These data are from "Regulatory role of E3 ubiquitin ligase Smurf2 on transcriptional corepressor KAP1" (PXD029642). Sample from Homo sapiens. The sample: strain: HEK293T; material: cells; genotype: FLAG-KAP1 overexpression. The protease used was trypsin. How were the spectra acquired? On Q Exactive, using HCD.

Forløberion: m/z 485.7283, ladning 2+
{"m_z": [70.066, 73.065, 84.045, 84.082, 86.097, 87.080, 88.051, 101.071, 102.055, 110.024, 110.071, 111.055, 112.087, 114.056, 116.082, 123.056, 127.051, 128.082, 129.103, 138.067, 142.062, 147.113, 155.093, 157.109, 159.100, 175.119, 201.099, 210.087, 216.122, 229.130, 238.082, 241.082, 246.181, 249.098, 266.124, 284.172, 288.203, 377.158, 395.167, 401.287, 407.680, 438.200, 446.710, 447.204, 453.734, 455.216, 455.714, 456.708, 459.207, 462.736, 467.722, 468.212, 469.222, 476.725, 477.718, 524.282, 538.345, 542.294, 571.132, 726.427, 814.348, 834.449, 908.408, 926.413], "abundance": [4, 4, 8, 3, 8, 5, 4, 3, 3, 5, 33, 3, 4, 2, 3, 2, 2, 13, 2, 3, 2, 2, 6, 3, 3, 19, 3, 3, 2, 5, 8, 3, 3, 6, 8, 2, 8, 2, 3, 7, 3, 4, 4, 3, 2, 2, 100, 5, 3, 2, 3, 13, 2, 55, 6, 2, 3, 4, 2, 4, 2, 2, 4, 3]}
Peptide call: HQEHILR plus a calcium ion in place of two protons (+37.947 Da), site not determined (fair)
Measured neutral mass: 969.442 Da
Marked peaks: {"y1": 175.119, "y2": 288.203, "y3": 401.287, "y4": 538.345, "b2": 266.124, "y1-H2O": 157.109, "b2-NH3": 249.098, "prec-H2O++": 476.725, "Imm-Q-NH3": 84.045, "Imm-L/I": 86.097, "Imm-Q": 101.071, "Imm-H": 110.071, "Imm-R-NH3": 112.087}